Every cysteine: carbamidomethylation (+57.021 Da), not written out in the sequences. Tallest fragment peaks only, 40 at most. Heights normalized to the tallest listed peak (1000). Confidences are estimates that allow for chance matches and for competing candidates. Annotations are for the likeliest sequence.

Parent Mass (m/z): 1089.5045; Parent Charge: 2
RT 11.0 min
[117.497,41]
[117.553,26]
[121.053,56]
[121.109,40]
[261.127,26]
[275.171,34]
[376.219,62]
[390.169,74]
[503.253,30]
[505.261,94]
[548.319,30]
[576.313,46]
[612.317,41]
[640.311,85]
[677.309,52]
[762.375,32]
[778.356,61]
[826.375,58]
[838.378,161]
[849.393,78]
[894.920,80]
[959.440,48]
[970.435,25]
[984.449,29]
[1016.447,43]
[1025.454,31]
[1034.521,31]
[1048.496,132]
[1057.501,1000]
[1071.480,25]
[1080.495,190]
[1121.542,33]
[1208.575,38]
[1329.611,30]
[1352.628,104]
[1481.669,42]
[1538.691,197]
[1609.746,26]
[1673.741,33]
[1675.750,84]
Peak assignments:
m/z 261.13: b2
m/z 275.17: y3
m/z 376.22: y4
m/z 390.17: b3
m/z 503.25: b4
m/z 505.26: y5
m/z 576.31: b5-CH4SO
m/z 612.32: a5
m/z 640.31: b5
m/z 677.31: y7
m/z 762.38: b7-CH4SO
m/z 778.36: y8
m/z 826.38: b7
m/z 838.38: y18²⁺
m/z 849.39: y9
m/z 894.92: y19²⁺
m/z 959.44: y20²⁺
m/z 970.44: b9
m/z 1016.45: b21²⁺
m/z 1057.50: precursor-CH4SO²⁺
m/z 1080.50: precursor-H2O²⁺
m/z 1121.54: y12
m/z 1208.58: y13
m/z 1329.61: b13
m/z 1352.63: y15
m/z 1481.67: y16
m/z 1538.69: y17
m/z 1609.75: b17-CH4SO
m/z 1673.74: b17
m/z 1675.75: y18
Rank 1: LM[Oxidation]ELHGEGSSSGKATGDETGAK - 99%
Modifications: oxidation on M2
Elemental formula: C87H144N26O37S
Monoisotopic mass: 2176.9906 Da
Backbone bonds with an ion: 15 of 21
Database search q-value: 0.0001
Source protein: Small ribosomal subunit protein eS1 (RPS3A, P61247)
Protein's organism: Homo sapiens
Precursor neutral mass: 2176.994 Da
Order taken from the database: L1-M2, G8-S9, S11-K13, G16-D17, G20-A21

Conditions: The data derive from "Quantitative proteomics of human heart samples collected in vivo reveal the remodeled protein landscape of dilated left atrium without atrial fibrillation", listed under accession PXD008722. Sample: Homo sapiens. Experimental condition: material: right atrium biopsy; clinical group: mitral valve regurgitation; fraction: 8. Digestion was done with trypsin. Fragmentation: HCD; instrument: Q Exactive.